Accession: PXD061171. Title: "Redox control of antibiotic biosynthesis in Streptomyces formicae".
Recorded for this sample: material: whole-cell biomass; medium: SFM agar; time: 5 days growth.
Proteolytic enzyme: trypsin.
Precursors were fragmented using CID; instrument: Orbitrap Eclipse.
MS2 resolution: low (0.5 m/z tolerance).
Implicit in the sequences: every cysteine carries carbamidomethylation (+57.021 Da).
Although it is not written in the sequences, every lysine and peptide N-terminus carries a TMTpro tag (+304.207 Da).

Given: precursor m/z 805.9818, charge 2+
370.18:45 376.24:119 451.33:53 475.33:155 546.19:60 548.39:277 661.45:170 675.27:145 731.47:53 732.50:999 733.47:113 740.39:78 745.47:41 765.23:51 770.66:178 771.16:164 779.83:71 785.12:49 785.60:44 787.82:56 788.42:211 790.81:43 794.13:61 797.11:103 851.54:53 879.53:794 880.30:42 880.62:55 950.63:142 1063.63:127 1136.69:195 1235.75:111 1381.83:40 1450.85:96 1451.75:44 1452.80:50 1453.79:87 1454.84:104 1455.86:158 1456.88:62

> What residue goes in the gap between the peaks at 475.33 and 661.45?
The gap equals 186.12 and corresponds to tryptophan (W), which has a residue mass of 186.08.

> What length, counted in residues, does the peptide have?
Number of residues: 9.

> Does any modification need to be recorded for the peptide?
Modifications to report: none.

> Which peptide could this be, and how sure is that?
AVWAFPSPK, 0.99

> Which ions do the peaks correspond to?
b1: 376.24
y1: 451.33
b2: 475.33
y2: 548.39
b3: 661.45
y4: 732.50
y4 M+1: 733.47
parent-H2O^2+: 797.11
a5: 851.54
y5: 879.53
y6: 950.63
b7: 1063.63
y7: 1136.69
y8: 1235.75

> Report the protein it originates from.
Uncharacterized protein (KY5_5092c, A0A291QE77), residues 318 to 326.

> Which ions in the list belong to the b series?
b1, b2, b3 and b7.

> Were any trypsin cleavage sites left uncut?
It has none.